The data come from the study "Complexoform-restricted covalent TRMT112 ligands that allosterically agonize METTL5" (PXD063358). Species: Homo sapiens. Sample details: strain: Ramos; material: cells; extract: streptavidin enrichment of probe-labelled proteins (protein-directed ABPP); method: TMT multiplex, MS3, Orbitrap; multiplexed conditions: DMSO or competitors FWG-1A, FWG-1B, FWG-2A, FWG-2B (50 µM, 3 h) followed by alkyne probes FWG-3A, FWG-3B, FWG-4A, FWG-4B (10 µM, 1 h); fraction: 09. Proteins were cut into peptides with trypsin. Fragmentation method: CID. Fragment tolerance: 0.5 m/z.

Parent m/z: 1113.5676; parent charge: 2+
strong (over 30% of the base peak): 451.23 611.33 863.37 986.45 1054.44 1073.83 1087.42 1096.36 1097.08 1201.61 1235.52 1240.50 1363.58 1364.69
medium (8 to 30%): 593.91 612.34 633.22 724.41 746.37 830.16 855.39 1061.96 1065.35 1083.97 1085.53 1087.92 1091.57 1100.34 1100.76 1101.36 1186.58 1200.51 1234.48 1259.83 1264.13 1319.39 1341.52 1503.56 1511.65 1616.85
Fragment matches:
| m/z | ion |
|---|---|
| 451.23 | y1 |
| 611.33 | y2 |
| 724.41 | y3 |
| 986.45 | y5 |
| 1085.53 | y6 |
| 1200.51 | y7 |
| 1363.58 | y8 |
| 863.37 | b8 |
| 1240.50 | b11 |
| 1364.69 | y8 13C |
Matches:
- [Acetyl]-STTLLSAFYDVDFLC[Carbamidomethyl]K[TMTpro] (very likely)
Formula: C96[13C]7H157N19[15N]2O31S | Mass error: -2.0 ppm | Share of listed intensity explained: 28% | Bond coverage: 7 of 15 | Protein match: mRNA decay activator protein ZFP36L2 (ZFP36L2, P47974) | Organism: Homo sapiens | Neutral mass: 2225.121 Da | Stretches of unproven order: S1-F8, D12-F13